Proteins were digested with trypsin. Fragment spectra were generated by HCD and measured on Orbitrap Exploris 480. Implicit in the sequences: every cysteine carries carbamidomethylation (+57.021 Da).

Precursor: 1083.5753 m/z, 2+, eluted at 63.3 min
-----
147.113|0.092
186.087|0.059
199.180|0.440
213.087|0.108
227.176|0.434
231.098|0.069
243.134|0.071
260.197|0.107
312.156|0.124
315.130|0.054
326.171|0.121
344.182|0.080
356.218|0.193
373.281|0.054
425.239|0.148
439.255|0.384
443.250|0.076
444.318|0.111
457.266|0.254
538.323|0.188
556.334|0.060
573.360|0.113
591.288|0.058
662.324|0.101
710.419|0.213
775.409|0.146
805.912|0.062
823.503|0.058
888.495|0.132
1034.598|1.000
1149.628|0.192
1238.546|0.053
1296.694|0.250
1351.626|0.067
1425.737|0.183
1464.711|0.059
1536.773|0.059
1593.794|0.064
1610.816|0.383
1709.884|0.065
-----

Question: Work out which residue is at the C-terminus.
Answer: The residue is lysine (K).

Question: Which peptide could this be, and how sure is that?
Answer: IIETVGQEFDPNLHEALLK, probability 99%

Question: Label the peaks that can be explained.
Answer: y_1 at 147.113, y_2 at 260.197, y_3 at 373.281, y_4 at 444.318, y_5 at 573.360, y_6 at 710.419, y_7 at 823.503, y_9 at 1034.598, y_10 at 1149.628, y_11 at 1296.694, y_12 at 1425.737, y_14 at 1610.816, y_14^2 at 805.912, y_15 at 1709.884, b_2 at 227.176, b_3 at 356.218, b_4 at 457.266, b_5 at 556.334, b_14 at 1593.794, y_13-NH3 at 1536.773, b_4-H2O at 439.255, b_5-H2O at 538.323, a_2 at 199.180, GQ internal at 186.087, DP internal at 213.087, ET internal at 231.098, IE internal at 243.134, GQE internal at 315.130, IET-H2O internal at 326.171, IET internal at 344.182, IETV internal at 443.250, PNLHE internal at 591.288, PNLHEA internal at 662.324

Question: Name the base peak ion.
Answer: That peak, m/z 1034.598, is y_9: the last 9 residues (PNLHEALLK), charge 1+.

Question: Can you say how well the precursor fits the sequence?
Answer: The calculated m/z equals 1083.5757; accordingly, the error equals -0.4 ppm.

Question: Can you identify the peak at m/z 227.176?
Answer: What appears at m/z 227.176 is b_2, namely the first 2 residues (II), charge 1+.